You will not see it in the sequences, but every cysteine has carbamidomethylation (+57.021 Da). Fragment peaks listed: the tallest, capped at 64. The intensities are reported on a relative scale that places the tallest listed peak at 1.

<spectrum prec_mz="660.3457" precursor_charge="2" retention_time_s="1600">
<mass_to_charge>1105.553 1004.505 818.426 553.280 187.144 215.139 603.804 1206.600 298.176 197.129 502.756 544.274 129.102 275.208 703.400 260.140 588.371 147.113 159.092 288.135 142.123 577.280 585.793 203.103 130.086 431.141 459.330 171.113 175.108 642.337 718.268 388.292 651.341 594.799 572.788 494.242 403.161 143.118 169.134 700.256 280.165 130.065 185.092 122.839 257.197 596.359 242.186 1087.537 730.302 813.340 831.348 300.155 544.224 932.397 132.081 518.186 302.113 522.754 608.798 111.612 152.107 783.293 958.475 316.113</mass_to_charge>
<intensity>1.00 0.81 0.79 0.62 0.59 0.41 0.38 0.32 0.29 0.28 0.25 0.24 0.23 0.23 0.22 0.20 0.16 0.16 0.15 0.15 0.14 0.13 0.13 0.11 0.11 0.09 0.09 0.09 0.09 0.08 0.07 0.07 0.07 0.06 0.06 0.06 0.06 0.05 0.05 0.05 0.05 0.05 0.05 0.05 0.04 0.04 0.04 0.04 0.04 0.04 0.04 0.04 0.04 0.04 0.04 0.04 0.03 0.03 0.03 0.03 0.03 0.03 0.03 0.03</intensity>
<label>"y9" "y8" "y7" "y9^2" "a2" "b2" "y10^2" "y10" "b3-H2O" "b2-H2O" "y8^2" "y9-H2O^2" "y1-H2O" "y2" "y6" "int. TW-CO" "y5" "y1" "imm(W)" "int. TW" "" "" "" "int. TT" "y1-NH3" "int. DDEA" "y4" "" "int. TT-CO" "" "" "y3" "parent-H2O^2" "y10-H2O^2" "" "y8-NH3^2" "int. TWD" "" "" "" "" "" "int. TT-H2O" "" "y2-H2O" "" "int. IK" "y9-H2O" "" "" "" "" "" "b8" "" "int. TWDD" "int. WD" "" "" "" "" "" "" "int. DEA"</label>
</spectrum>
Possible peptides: {"ITTWDDEAIKK": "99%"}
Mods: none; Formula: C59H94N14O20; Precursor mass error: -0.0 ppm; Explained intensity: 86%; From protein: Phosphate-binding protein (pstS, A0ABY3H6U9); Protein positions: 168-178

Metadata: The enzyme used for digestion was trypsin. Acquired on Orbitrap Exploris 480 with HCD.